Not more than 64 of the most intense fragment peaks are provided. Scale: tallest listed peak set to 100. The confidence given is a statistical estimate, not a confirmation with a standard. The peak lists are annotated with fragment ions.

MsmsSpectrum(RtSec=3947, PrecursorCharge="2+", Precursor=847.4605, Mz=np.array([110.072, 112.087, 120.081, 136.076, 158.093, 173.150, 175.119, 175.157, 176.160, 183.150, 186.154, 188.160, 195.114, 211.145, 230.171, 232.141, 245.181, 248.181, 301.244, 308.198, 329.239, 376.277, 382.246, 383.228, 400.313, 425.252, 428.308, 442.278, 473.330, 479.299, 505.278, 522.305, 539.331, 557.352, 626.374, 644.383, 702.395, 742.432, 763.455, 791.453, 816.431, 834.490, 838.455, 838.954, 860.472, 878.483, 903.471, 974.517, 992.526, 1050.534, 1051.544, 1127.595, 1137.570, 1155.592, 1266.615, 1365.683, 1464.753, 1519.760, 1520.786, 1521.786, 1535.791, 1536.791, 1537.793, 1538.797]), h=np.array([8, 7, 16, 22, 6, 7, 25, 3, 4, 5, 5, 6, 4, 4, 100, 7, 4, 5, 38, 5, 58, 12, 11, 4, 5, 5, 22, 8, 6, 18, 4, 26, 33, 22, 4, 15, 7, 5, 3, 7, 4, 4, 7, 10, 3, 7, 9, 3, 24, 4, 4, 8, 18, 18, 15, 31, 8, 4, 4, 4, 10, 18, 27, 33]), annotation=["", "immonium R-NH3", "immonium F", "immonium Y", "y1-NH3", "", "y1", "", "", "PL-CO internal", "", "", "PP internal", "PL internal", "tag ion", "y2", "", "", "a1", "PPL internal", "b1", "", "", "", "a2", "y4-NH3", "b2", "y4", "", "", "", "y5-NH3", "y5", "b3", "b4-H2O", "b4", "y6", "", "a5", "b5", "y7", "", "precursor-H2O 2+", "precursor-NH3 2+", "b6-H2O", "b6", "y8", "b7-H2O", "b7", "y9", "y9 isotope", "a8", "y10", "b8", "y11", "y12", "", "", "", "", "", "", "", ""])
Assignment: [TMT6plex]-VVESFSNYPPLGR (confidence 99%)
Mass error: +1.6 ppm; Bonds covered: 11 of 12; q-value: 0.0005; Order not fixed by the main ion series: P10-L11

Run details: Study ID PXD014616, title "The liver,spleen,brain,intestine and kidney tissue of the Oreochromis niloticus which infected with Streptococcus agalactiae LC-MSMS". Species sampled: Oreochromis niloticus niloticus. Conditions of this sample: fraction: 5. Digested with trypsin. Note that the data were acquired on Q Exactive with HCD fragmentation.